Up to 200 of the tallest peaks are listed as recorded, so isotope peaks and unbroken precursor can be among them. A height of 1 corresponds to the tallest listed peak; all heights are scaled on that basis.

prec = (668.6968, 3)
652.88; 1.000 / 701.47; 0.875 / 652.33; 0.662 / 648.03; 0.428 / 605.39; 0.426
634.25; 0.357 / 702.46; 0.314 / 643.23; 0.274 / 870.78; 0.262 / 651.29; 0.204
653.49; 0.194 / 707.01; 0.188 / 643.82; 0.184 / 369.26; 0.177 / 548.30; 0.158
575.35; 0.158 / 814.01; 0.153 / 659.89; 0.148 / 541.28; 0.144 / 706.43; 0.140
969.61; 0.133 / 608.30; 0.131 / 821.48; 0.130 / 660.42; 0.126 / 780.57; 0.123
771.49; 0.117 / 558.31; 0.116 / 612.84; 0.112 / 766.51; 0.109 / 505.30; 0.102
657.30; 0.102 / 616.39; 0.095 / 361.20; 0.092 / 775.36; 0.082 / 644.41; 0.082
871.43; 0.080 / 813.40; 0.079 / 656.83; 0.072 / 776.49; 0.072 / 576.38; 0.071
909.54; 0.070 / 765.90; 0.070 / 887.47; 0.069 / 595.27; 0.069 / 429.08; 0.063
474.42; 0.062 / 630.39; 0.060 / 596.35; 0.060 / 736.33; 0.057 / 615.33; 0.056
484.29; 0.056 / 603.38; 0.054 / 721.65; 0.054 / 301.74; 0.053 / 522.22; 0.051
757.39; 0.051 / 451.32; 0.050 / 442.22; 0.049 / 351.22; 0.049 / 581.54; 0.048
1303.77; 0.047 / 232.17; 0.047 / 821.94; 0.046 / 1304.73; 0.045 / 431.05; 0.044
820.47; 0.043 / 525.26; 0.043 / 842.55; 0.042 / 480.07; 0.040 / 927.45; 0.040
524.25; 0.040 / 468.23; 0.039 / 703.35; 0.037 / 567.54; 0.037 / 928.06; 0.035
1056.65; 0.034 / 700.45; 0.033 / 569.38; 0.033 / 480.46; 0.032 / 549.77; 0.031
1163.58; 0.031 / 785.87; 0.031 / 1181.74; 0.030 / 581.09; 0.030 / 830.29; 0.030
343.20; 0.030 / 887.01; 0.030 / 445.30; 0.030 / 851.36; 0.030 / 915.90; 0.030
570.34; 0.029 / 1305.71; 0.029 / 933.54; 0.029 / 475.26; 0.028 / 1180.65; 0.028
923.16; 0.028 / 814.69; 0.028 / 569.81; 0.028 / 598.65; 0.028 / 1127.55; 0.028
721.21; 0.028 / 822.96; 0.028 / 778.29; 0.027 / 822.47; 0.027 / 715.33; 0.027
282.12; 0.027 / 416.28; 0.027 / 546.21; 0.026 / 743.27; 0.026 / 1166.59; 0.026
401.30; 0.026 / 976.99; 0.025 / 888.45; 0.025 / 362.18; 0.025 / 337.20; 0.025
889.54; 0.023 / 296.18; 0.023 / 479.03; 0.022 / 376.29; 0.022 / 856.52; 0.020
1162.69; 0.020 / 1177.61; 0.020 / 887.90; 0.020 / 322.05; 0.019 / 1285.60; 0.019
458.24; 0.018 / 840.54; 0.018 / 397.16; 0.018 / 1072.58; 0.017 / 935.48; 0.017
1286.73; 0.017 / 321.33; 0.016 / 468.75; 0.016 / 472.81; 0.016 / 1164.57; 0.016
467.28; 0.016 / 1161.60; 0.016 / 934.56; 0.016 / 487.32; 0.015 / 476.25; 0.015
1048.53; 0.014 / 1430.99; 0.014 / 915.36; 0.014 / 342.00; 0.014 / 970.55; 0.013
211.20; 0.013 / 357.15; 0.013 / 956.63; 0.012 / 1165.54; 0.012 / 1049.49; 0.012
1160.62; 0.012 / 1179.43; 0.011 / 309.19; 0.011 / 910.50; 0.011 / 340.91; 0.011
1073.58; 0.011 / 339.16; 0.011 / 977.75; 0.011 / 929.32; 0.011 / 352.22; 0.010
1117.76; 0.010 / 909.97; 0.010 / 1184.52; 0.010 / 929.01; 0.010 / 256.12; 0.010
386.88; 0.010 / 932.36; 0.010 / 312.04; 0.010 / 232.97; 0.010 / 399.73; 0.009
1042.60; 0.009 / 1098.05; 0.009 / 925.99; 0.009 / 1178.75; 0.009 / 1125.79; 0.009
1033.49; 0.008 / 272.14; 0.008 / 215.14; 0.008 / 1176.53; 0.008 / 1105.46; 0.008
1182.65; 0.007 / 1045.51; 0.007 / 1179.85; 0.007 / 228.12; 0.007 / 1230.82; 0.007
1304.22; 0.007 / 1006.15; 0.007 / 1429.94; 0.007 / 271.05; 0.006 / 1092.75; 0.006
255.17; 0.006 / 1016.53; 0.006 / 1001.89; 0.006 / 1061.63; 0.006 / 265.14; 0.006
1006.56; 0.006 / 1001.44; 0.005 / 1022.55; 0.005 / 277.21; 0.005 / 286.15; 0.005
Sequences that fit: {"[TMTpro]-AEPVPGTC[Carbamidomethyl]LTVTLEGR": "confident, 99%"}
Elemental formula: C80[13C]7H147N21[15N]2O28S | Monoisotopic mass: 2003.0682 Da | Explained intensity: 26% | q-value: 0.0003 | From protein: DNA repair protein RadA (radA, A0A291QD67) | Residues: 292-307 | Taxon: Streptomyces formicae | Neutral mass: 2003.069 Da | Order not fixed by the main ion series: P3-V4, P5-L9, T10-V11, T12-L13, G15-R16
Assigned peaks: y2 = 232.17; y3-H2O = 343.20; y3 = 361.20; y3 isotope = 362.18; b1 = 376.29; b2 = 505.30; y5-NH3 = 558.31; y5 = 575.35; y5 isotope = 576.38; y12-NH3 2+ or y12-H2O 2+ = 643.82; y12 2+ = 652.33; b4 = 701.47; b4 isotope = 702.46; b11-H2O 2+ = 706.43; y7 = 775.36; b5-H2O = 780.57; y8-NH3 = 871.43; y12 = 1303.77

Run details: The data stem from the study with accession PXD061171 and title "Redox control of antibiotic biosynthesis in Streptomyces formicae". Sample source (organism): Streptomyces formicae. Sample details: material: whole-cell biomass; medium: SFM agar; time: 5 days growth. The proteins had been digested by trypsin. The instrument was Orbitrap Eclipse, and the fragmentation method was CID. The fragment scans are low resolution (about ±0.5 m/z).